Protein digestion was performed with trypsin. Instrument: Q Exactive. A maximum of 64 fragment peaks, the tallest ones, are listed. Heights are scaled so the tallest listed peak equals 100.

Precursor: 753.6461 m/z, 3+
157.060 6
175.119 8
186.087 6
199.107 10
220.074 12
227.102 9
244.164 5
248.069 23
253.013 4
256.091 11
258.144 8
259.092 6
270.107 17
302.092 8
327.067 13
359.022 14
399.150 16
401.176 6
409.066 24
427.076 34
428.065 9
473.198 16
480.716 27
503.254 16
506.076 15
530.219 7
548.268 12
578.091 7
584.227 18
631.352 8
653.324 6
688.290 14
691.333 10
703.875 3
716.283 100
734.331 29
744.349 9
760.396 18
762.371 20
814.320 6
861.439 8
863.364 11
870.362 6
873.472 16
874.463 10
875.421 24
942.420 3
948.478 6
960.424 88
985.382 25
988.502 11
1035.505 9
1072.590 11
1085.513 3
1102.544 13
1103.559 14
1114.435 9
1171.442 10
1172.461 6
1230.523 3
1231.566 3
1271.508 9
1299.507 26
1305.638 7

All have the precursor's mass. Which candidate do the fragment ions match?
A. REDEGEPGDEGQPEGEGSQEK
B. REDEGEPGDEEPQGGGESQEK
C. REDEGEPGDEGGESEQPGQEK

A
The b and y ion matches total 13 for A, 7 for B and 7 for C.

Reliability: almost certain, 99%
Identified fragments: 258.144 = y2-H2O, 270.107 = PGD internal, 399.150 = EPGD internal, 401.176 = b3, 480.716 = y9(2+), 530.219 = b4, 548.268 = y5, 584.227 = PGDEGQ internal, 688.290 = a6, 716.283 = b6, 734.331 = y7, 863.364 = y8, 870.362 = b8, 942.420 = y9-H2O, 960.424 = y9, 985.382 = b9, 1114.435 = b10, 1171.442 = b11, 1271.508 = a12, 1299.507 = b12
Probable second peptide in the scan: GSEENLDEAREQK/2 at m/z 752.85, with 631.352 = y5, 760.396 = y6, 875.421 = y7, 988.502 = y8, 1102.544 = y9, 1230.523 = b11